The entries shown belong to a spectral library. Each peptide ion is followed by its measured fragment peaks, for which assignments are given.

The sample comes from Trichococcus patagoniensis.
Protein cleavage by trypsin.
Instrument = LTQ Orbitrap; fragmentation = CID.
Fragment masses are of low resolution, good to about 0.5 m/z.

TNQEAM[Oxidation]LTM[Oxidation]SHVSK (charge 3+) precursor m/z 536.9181
MZ 215.99 INT 37, MZ 281.01 INT 285, MZ 298.46 INT 56, MZ 373.98 INT 90,
MZ 403.05 INT 49, MZ 426.56 INT 42, MZ 439.14 INT 34, MZ 445.09 INT 43,
MZ 448.86 INT 32, MZ 458.51 INT 42, MZ 459.22 INT 32, MZ 468.96 INT 32,
MZ 473.12 INT 70 "b4", MZ 486.86 INT 62, MZ 487.73 INT 43, MZ 491.68 INT 34,
MZ 493.39 INT 48, MZ 502.74 INT 252, MZ 506.38 INT 31, MZ 509.72 INT 140,
MZ 513.95 INT 35, MZ 514.94 INT 37, MZ 515.66 INT 202, MZ 517.46 INT 56,
MZ 518.59 INT 415, MZ 519.29 INT 174, MZ 520.95 INT 59, MZ 523.41 INT 31,
MZ 525.36 INT 686, MZ 527.32 INT 257, MZ 528.45 INT 42, MZ 560.06 INT 39,
MZ 561.13 INT 31, MZ 568.67 INT 454 "y10++", MZ 572.02 INT 96, MZ 601.32 INT 54,
MZ 612.12 INT 32, MZ 619.60 INT 55, MZ 622.68 INT 46, MZ 624.37 INT 34,
MZ 631.02 INT 62, MZ 633.08 INT 371 "y11++", MZ 633.75 INT 94, MZ 637.20 INT 54,
MZ 656.45 INT 35, MZ 665.71 INT 73, MZ 666.80 INT 54, MZ 674.56 INT 42,
MZ 679.46 INT 59, MZ 688.41 INT 539 "b12++", MZ 690.57 INT 33, MZ 696.34 INT 32,
MZ 697.33 INT 999 "y12++", MZ 701.10 INT 31, MZ 704.13 INT 31, MZ 730.34 INT 43,
MZ 745.75 INT 46, MZ 750.91 INT 49, MZ 751.82 INT 47, MZ 754.19 INT 85 "y13++",
MZ 759.84 INT 66, MZ 839.34 INT 36, MZ 918.22 INT 57, MZ 927.16 INT 44
Estimated confidence: very strong, 99%

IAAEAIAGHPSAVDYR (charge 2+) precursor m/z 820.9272
MZ 272.01 INT 34, MZ 338.09 INT 628 "y2", MZ 339.25 INT 113, MZ 342.91 INT 63,
MZ 410.92 INT 36, MZ 427.93 INT 40, MZ 453.25 INT 83 "y3", MZ 455.93 INT 82 "b5",
MZ 482.08 INT 29, MZ 497.57 INT 26, MZ 523.90 INT 52, MZ 526.69 INT 39,
MZ 527.38 INT 118, MZ 550.89 INT 41, MZ 568.87 INT 79, MZ 569.96 INT 44,
MZ 583.98 INT 76, MZ 594.22 INT 27, MZ 628.71 INT 70 "y12++", MZ 629.63 INT 27,
MZ 640.05 INT 89 "b7", MZ 678.97 INT 33, MZ 693.45 INT 62, MZ 697.10 INT 64 "b8",
MZ 721.39 INT 95, MZ 722.40 INT 44, MZ 728.62 INT 35, MZ 729.36 INT 144 "y14++",
MZ 732.59 INT 44, MZ 764.50 INT 33 "y15++", MZ 789.23 INT 26 "y7-H2O", MZ 790.40 INT 27 "y7-NH3",
MZ 802.74 INT 30, MZ 806.43 INT 305, MZ 807.37 INT 640 "y7", MZ 808.26 INT 242 "y7 13C",
MZ 809.22 INT 51, MZ 812.43 INT 73, MZ 834.30 INT 486 "b9", MZ 835.36 INT 223 "b9 13C",
MZ 919.39 INT 31, MZ 932.21 INT 35, MZ 944.68 INT 338 "y8", MZ 945.57 INT 51 "y8 13C",
MZ 946.24 INT 38, MZ 1000.70 INT 56, MZ 1001.38 INT 391 "y9", MZ 1002.51 INT 313 "y9 13C",
MZ 1003.28 INT 50, MZ 1072.52 INT 403 "y10", MZ 1073.48 INT 288 "y10 13C", MZ 1074.50 INT 30,
MZ 1089.46 INT 39 "b12", MZ 1119.34 INT 34, MZ 1185.23 INT 56, MZ 1186.37 INT 65,
MZ 1188.16 INT 66, MZ 1189.41 INT 59, MZ 1257.76 INT 48, MZ 1285.72 INT 28 "b14-H2O",
MZ 1303.36 INT 999 "b14", MZ 1304.43 INT 984 "b14 13C", MZ 1305.52 INT 104, MZ 1467.42 INT 45
Estimated confidence: very strong, 99%

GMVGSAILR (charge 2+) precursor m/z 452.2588
MZ 161.11 INT 87 "a2", MZ 175.31 INT 85, MZ 188.27 INT 112, MZ 188.98 INT 291 "b2",
MZ 223.90 INT 18, MZ 242.86 INT 180, MZ 245.53 INT 20, MZ 258.78 INT 43,
MZ 269.08 INT 28, MZ 280.09 INT 25, MZ 286.91 INT 34, MZ 287.55 INT 154,
MZ 288.27 INT 206 "y2 or b3", MZ 304.58 INT 22, MZ 316.89 INT 45, MZ 344.73 INT 102,
MZ 349.19 INT 197 "y7-H2O++", MZ 358.08 INT 332 "y7++", MZ 359.14 INT 61, MZ 373.89 INT 45,
MZ 382.78 INT 18, MZ 386.35 INT 19, MZ 390.79 INT 36, MZ 396.13 INT 37,
MZ 401.24 INT 143 "y3", MZ 409.39 INT 34, MZ 424.45 INT 22, MZ 427.72 INT 31,
MZ 429.37 INT 44, MZ 432.03 INT 116 "b5", MZ 434.06 INT 233, MZ 435.11 INT 19,
MZ 443.06 INT 617 "p-H2O++", MZ 443.82 INT 87, MZ 444.94 INT 46, MZ 445.66 INT 25,
MZ 471.81 INT 35, MZ 472.56 INT 54, MZ 484.54 INT 18, MZ 485.21 INT 23 "b6-H2O",
MZ 499.45 INT 19, MZ 502.12 INT 29, MZ 503.14 INT 125 "b6", MZ 507.68 INT 18,
MZ 520.76 INT 22, MZ 531.24 INT 26, MZ 537.70 INT 32, MZ 543.22 INT 25,
MZ 559.30 INT 174 "y5", MZ 596.22 INT 19, MZ 597.95 INT 47, MZ 598.55 INT 62,
MZ 603.21 INT 20, MZ 615.77 INT 190, MZ 616.44 INT 999 "y6", MZ 681.95 INT 17,
MZ 696.93 INT 24, MZ 697.56 INT 67, MZ 702.29 INT 64, MZ 712.15 INT 21,
MZ 715.35 INT 737 "y7", MZ 718.25 INT 44, MZ 728.97 INT 127, MZ 756.53 INT 29
Estimated confidence: very strong, 99%

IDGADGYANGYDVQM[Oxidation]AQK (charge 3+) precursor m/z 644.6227
MZ 243.94 INT 150, MZ 275.13 INT 99 "y2", MZ 311.02 INT 137 "y5++", MZ 346.87 INT 253,
MZ 357.02 INT 108 "b4", MZ 360.50 INT 130 "y6++", MZ 444.29 INT 156, MZ 471.68 INT 108,
MZ 493.30 INT 348 "y4", MZ 503.96 INT 114, MZ 514.34 INT 151, MZ 526.17 INT 146,
MZ 529.26 INT 107, MZ 535.07 INT 195, MZ 543.38 INT 149, MZ 562.09 INT 122,
MZ 568.58 INT 104, MZ 576.79 INT 227, MZ 581.47 INT 110, MZ 593.80 INT 103,
MZ 595.43 INT 105, MZ 597.09 INT 162, MZ 603.63 INT 199, MZ 606.63 INT 144 "b12++",
MZ 607.71 INT 110, MZ 608.74 INT 220, MZ 617.57 INT 167, MZ 618.28 INT 145,
MZ 620.93 INT 819 "y5 or y11++", MZ 626.34 INT 467, MZ 627.14 INT 403, MZ 629.71 INT 439,
MZ 632.73 INT 976, MZ 635.23 INT 999, MZ 636.29 INT 163, MZ 655.57 INT 169,
MZ 658.49 INT 134, MZ 676.79 INT 114, MZ 689.08 INT 160, MZ 692.03 INT 346 "b7",
MZ 702.07 INT 102 "y12++ or y6-H2O", MZ 720.26 INT 202 "y6 or b14++", MZ 721.94 INT 109, MZ 759.31 INT 162,
MZ 788.46 INT 147 "y14++", MZ 793.76 INT 838 "b15++", MZ 820.38 INT 321 "b16-H2O++", MZ 829.15 INT 290 "b16++",
MZ 835.19 INT 383 "y7", MZ 852.39 INT 144 "y16++", MZ 853.05 INT 127, MZ 856.00 INT 110,
MZ 867.39 INT 168, MZ 877.31 INT 161 "b9", MZ 878.97 INT 144, MZ 893.35 INT 499 "b17++",
MZ 919.92 INT 213, MZ 933.85 INT 198, MZ 1023.25 INT 146, MZ 1075.17 INT 113,
MZ 1097.21 INT 131 "b11", MZ 1212.28 INT 120 "b12", MZ 1310.87 INT 277, MZ 1484.02 INT 111
Estimated confidence: very strong, 99%